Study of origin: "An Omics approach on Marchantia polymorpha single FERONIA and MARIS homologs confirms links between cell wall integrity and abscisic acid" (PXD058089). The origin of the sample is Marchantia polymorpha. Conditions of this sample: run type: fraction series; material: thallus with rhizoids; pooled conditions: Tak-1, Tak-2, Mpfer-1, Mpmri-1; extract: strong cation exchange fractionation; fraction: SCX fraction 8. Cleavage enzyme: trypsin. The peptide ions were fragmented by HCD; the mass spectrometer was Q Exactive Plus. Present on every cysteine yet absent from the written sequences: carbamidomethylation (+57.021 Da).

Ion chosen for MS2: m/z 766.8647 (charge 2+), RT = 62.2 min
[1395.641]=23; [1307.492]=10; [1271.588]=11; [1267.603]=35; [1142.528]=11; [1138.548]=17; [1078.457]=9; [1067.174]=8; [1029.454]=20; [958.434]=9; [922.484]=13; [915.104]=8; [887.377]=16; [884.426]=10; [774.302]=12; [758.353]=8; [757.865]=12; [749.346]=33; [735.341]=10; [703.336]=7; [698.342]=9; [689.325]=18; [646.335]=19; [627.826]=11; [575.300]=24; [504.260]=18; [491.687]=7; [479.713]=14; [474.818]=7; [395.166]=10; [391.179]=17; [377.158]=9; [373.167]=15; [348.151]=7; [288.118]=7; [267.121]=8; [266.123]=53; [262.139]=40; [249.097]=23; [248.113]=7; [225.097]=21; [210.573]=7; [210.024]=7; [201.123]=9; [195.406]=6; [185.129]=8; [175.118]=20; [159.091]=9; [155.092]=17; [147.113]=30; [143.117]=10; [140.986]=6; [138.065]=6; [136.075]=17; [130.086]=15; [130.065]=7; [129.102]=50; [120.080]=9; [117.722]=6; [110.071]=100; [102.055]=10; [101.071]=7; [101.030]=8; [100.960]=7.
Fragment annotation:
101.071,imm Q
102.055,imm E
110.071,imm H
129.102,y1-H2O
130.086,y1-NH3
136.075,imm Y
147.113,y1
185.129,internal LA
248.113,b2-H2O
249.097,b2-NH3
262.139,y2
266.123,b2
373.167,y3-H2O
377.158,b3-H2O
391.179,y3
395.166,b3
479.713,b8^2
504.260,y4
575.300,y5
646.335,y6
689.325,y12-H2O^2
698.342,y12^2
757.865,prec-H2O^2
758.353,prec-NH3^2
774.302,b6
887.377,b7
922.484,y8
958.434,b8
1029.454,b9
1138.548,y10
1142.528,b10
1267.603,y11
1271.588,b11
1395.641,y12
Hits:
1. HQESEYLAALEDK: confident, 99%
Error: -0.4 ppm